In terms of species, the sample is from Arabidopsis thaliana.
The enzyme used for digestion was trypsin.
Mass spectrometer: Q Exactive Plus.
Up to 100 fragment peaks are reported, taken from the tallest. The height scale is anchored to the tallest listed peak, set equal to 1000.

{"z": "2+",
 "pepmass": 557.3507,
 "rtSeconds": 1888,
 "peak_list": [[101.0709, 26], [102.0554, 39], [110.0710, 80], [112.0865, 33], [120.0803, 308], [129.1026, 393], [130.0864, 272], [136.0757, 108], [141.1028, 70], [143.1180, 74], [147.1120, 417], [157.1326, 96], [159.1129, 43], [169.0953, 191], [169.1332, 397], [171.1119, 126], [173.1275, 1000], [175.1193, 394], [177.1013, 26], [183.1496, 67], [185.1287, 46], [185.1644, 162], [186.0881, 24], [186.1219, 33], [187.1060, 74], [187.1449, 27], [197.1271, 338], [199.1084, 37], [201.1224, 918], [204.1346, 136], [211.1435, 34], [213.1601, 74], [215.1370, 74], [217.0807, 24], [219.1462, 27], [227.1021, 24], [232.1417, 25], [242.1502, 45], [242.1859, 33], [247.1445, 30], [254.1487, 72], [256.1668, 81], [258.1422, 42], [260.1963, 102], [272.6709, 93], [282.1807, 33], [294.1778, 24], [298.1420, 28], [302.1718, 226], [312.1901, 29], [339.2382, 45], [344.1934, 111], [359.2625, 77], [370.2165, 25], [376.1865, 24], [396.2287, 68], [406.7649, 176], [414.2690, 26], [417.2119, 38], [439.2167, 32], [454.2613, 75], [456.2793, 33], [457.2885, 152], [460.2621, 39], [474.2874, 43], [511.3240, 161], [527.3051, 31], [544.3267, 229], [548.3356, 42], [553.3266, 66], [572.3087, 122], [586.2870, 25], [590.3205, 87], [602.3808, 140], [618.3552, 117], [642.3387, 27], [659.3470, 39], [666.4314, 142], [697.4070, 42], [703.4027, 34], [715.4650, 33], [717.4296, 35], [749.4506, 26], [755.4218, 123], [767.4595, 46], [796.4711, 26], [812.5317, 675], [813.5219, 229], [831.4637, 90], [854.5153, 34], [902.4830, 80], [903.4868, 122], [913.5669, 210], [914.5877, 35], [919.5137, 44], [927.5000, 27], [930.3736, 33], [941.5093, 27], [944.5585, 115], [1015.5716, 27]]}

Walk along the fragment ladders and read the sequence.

The precursor m/z of 557.3507 at charge 2+ translates to a neutral mass of 1112.687 Da.

In the y series, reading runs from the C-terminus and begins at water plus a proton (19.018):
y1 147.1120: +128.0942 = K
y2 260.1963: +113.0843 = L/I
y3 359.2625: +99.0662 = V
y4 474.2874: +115.0249 = D
y5 602.3808: +128.0934 = K
y6 715.4650: +113.0842 = L/I
y7 812.5317: +97.0667 = P
y8 913.5669: +101.0352 = T
Last y -> MH+ (whole peptide): 200.13 = a gap, perhaps L/I + S, or T + V

With a proton (1.007) as the starting point, the b ladder from the N-terminus reads:
b2 201.1224: +200.1151 = a gap, perhaps L/I + S, or T + V
b3 302.1718: +101.0494 = T
b? 755.4218: +453.2500 = a stretch that the mass alone does not identify
Taking water and the last b ion from MH+ leaves 340.26 = a stretch that the mass alone does not identify

What the steps support is [200.1151]TPLKDVLK; they leave the rest open. L is written for L/I.

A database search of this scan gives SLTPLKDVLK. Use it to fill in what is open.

200.1151: SL, 200.116 by calculation
Peptide mass: 1112.681 Da (calculated).

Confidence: 0.99
Ions assigned: 129.1026 [y1-H2O+] | 130.0864 [y1-NH3+] | 147.1120 [y1+] | 171.1119 [TP-CO internal] | 173.1275 [a2+] | 183.1496 [PL-CO internal] | 185.1644 [VL-CO internal] | 187.1449 [LT-CO internal] | 197.1271 [LT-H2O internal] | 199.1084 [TP internal] | 201.1224 [b2+] | 211.1435 [PL internal] | 213.1601 [VL internal] | 215.1370 [LT internal] | 242.1859 [y2-H2O+] | 260.1963 [y2+] | 302.1718 [b3+] | 312.1901 [b6-NH3++] | 339.2382 [PLK internal] | 359.2625 [y3+] | 406.7649 [y7++] | 454.2613 [PLKD internal] | 456.2793 [y4-H2O+] | 457.2885 [y8++] | 474.2874 [y4+] | 548.3356 [p-H2O++] | 602.3808 [y5+] | 715.4650 [y6+] | 755.4218 [b7+] | 812.5317 [y7+] | 913.5669 [y8+]